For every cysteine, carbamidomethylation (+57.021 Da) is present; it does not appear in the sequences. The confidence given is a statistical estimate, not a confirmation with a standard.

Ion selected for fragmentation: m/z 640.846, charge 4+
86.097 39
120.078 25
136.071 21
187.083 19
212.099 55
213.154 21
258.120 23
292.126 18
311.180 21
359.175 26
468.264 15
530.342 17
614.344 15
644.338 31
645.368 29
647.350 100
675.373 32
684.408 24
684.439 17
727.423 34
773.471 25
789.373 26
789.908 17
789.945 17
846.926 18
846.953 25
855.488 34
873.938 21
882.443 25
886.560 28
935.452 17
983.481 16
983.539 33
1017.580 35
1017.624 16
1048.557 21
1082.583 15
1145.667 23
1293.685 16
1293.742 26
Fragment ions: y(5) 645.368, y(8) +MIK 1017.580, y(11)²⁺ +GFQ 675.373, y(14)²⁺ +GGD 789.908, y(15)²⁺ +N 846.926, y(16)²⁺ +A 882.443, b(6) 684.408, y(16)-NH3²⁺ 873.938, internal-PNF 359.175, immonium L/I 86.097
Assignment: VILPNFLANGGDGFQMIKDELLR - 0.90
Elemental formula: C116H186N30O33S | Intensity explained: 26% | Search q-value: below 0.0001 | From protein: 5'-nucleotidase (NT5E, P21589) | Protein positions: 495-517 | Taxon: Homo sapiens | Neutral mass: 2559.355 Da | Stretches of unproven order: V1-F6, G10-D12, G13-Q15, M16-K18, D19-R23

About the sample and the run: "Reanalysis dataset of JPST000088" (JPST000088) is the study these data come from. Sampled organism(s): Homo sapiens. The proteins had been digested by trypsin. Mass spectrometer used: TripleTOF 5600.